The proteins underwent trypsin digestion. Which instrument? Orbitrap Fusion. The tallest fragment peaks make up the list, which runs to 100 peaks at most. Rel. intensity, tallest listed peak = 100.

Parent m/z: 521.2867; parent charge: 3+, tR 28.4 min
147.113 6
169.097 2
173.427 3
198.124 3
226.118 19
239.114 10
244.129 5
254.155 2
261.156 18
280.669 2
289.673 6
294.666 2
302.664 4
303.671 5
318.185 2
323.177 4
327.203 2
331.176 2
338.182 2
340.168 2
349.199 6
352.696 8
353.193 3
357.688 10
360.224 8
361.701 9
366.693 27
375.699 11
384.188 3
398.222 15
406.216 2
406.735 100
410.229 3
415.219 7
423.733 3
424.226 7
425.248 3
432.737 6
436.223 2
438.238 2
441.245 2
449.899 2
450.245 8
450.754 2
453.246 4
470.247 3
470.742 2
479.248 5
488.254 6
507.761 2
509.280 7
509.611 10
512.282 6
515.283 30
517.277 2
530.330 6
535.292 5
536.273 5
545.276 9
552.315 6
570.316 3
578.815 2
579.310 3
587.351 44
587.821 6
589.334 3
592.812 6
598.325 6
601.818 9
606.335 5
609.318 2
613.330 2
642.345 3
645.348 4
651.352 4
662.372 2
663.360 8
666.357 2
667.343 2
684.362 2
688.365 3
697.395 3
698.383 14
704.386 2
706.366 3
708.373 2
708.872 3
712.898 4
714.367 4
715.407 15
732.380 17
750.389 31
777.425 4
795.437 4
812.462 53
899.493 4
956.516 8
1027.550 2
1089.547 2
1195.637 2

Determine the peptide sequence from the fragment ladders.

The precursor at m/z 521.2867 with charge 3+ has a neutral mass of 1560.838 Da.

The y ions, taken from the C-terminus, build up from water plus a proton (19.018):
y1 147.113: +128.095 = K
y2 261.156: +114.043 = N
y3 360.224: +99.068 = V
y5 530.330: +170.106 = a gap consistent with A + V, or G + L/I
y6 587.351: +57.021 = G
y7 715.407: +128.056 = Q
y8 812.462: +97.055 = P
y9 899.493: +87.031 = S
y10 956.516: +57.023 = G
y11 1027.550: +71.034 = A
y13 1195.637: +168.087 = a gap consistent with A + P
Mass difference, last y ion to MH+: 366.21 = a gap, left open

b ladder, starting at 1.007 for a proton, read from the N-terminus:
b2 239.114: +238.107 = a gap consistent with H + T
b? 606.335: +367.221 = a gap, left open
b? 663.360: +57.025 = G
b? 750.389: +87.029 = S
b? 1089.547: +339.158 = a gap, left open

Joining the ladders at b 239.114 and y 1195.637: 128.10 = K
Joining the ladders at b 1089.547 and y 530.330: 57.02 = G
Joining the ladders at b 1089.547 and y 360.224: 113.08 = L/I

These steps get as far as [238.107]K[168.087]AGSPQGGLVNK, leaving the gaps open. Leu and Ile weigh the same, so both are written L.

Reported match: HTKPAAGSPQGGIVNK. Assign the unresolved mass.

238.107 Da is HT, whose residues add up to 238.107.
168.087 Da is PA, whose residues add up to 168.090.
Total: 1560.837 Da calculated, 1560.838 Da from the precursor.

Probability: 0.99
Labelled peaks: 147.113 [y1], 261.156 [y2], 360.224 [y3], 530.330 [y5], 587.351 [y6], 715.407 [y7], 812.462 [y8], 406.735 [y8++], 899.493 [y9], 956.516 [y10], 1027.550 [y11], 1195.637 [y13], 598.325 [y13++], 662.372 [y14++], 712.898 [y15++], 239.114 [b2], 606.335 [b6], 303.671 [b6++], 663.360 [b7], 750.389 [b8], 375.699 [b8++], 424.226 [b9++], 488.254 [b10++], 1089.547 [b12], 545.276 [b12++], 601.818 [b13++], 651.352 [b14++], 708.373 [b15++], 244.129 [y2-NH3], 698.383 [y7-NH3], 795.437 [y8-NH3], 398.222 [y8-NH3++], 441.245 [y9-H2O++], 470.247 [y10-NH3++], 704.386 [y15-NH3++], 349.199 [b3-H2O], 294.666 [b6-H2O++], 645.348 [b7-H2O], 323.177 [b7-H2O++], 732.380 [b8-H2O], 366.693 [b8-H2O++], 415.219 [b9-H2O++], 479.248 [b10-H2O++], 507.761 [b11-H2O++], 536.273 [b12-H2O++], 592.812 [b13-H2O++], 642.345 [b14-H2O++], 515.283 [precursor-H2O+++], 169.097 [int. PA], 198.124 [int. PQ-CO], 226.118 [int. PQ], 327.203 [int. TKP], 384.188 [int. PAAGS], 453.246 [int. PQGGI], 552.315 [int. PQGGIV], 708.872 [b15++ isotope]